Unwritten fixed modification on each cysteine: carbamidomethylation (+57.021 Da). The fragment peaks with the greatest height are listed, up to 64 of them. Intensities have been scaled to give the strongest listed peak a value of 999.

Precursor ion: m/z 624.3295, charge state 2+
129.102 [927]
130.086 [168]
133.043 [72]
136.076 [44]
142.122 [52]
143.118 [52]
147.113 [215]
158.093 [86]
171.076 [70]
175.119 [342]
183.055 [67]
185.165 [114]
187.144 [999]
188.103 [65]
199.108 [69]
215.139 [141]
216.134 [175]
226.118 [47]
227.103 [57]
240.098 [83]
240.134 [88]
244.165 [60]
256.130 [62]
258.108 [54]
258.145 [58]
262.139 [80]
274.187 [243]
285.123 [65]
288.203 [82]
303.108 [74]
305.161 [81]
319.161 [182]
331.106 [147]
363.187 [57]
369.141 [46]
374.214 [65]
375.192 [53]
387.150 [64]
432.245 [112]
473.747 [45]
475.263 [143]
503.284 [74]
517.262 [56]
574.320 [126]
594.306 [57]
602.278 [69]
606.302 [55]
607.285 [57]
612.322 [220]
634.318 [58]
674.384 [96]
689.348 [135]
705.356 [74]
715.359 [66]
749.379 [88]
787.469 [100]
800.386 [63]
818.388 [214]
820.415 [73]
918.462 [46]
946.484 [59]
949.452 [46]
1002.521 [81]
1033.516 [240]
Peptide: TISKEDAALGDK (0.99)
Elemental formula: C52H90N14O21
Monoisotopic mass: 1246.6405 Da
Precursor error: +3.2 ppm
Share of listed intensity explained: 50%
Backbone bonds with an ion: 10 of 11
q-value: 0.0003
Neutral mass: 1246.644 Da
Order not shown by the fragments: T1-I2
Assigned peaks: 147.11 y1; 262.14 y2; 319.16 y3; 432.25 y4; 503.28 y5; 574.32 y6; 689.35 y7; 818.39 y8; 946.48 y9; 473.75 y9++; 1033.52 y10; 517.26 y10++; 215.14 b2; 129.10 y1-H2O; 130.09 y1-NH3; 800.39 y8-H2O; 187.14 a2; 258.11 int(DAA); 387.15 int(EDAA)

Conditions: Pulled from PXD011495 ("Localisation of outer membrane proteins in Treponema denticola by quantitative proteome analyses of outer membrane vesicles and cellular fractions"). organism=Treponema denticola ATCC 35405. The sample: strain: ATCC 35405. Cleavage enzyme: trypsin. The spectra were recorded on Q Exactive.